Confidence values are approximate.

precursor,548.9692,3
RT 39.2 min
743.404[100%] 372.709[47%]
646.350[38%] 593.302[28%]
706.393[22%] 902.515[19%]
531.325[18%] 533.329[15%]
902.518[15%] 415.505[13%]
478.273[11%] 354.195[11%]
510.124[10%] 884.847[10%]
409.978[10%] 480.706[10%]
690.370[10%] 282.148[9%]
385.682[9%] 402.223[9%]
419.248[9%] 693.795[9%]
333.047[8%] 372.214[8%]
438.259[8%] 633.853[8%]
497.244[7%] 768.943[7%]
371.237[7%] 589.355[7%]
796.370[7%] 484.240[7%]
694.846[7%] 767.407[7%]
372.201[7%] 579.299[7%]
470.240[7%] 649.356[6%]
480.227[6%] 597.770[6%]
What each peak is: 531.325 (y5), 646.350 (y6 +D), 743.404 (y7 +P), 372.201 (y7++), 478.273 (b4), 593.302 (b5 +D), 706.393 (b6 +L), 402.223 (b7++ +P), 902.515 (b8 +V)
Match: LNHLDLPVPDIAATR
Estimated confidence: 90%
Alternatives: none close
Modifications: none
Calculated mass: 1643.8995 Da
Mass error: -8.3 ppm
Intensity explained: 45%
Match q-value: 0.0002
From protein: Glyoxalase superfamily protein (CCNA_00300, A0A0H3C485)
Protein positions: 19-33
Observed mass: 1643.886 Da

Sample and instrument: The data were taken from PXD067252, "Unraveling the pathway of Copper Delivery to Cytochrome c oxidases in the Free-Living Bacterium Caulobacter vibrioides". Sample from Caulobacter vibrioides NA1000. Experimental condition: strain: NA1000; material: whole cells. Enzymatic digestion was performed using trypsin. Data were collected on timsTOF Pro.